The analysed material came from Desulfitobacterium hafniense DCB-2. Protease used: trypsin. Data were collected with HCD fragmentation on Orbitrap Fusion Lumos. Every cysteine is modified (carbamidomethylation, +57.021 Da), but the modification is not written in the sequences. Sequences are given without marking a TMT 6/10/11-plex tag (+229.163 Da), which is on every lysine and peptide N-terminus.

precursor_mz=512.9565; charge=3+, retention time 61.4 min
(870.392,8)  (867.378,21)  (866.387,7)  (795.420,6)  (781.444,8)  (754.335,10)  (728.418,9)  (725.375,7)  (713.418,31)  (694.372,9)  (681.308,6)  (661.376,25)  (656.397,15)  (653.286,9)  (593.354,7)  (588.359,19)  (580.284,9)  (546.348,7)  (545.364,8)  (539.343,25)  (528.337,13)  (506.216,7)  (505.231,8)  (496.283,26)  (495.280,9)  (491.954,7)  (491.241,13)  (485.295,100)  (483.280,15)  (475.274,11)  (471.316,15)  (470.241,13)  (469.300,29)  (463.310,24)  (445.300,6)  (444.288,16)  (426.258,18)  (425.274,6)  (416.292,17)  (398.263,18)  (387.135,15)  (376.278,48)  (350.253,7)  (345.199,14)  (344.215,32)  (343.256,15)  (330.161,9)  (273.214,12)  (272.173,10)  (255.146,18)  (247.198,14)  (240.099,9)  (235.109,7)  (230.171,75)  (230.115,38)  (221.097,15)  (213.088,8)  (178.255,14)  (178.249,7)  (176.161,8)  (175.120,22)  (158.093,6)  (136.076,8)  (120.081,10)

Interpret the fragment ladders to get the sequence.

Precursor neutral mass is 1535.848 Da (m/z 512.9565, charge state 3+).

y series, read from the C-terminus, beginning at water plus a proton (19.018):
y1 376.278: +357.260 = K(+229.16)
y2 463.310: +87.032 = S
y4 725.375: +262.065 = maybe D + M(+15.99), or M + M; order not shown
Intact peptide (MH+) less the final y ion: 811.48 = residues not identified by this step

With a proton (1.007) as the starting point, the b ladder from the N-terminus reads:
b1 343.256: +342.249 = L/I with the terminal +229.16
b2 471.316: +128.060 = Q
b3 528.337: +57.021 = G
b4 656.397: +128.060 = Q
b5 713.418: +57.021 = G

b 713.418 plus y 725.375 differs from the neutral mass plus two protons by 99.07 = V

Combined: LQGQGV[gap 262.065]SK. These steps give only the mass of each gap. Each L may be isoleucine.

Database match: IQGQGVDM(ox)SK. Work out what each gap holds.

262.065 = DM(ox) (calculated 262.062)
Total: 1535.838 Da calculated, 1535.848 Da from the precursor.

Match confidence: 99%
Annotated peaks: intact tag (230.171); y1+ (376.278); b5+ (713.418); y4-CH4SO+ (661.376); y2+ (463.310); b4+ (656.397); b2+ (471.316); b1+ (343.256); b3+ (528.337); y4+ (725.375); y3-CH4SO+ (546.348); y2-H2O+ (445.300)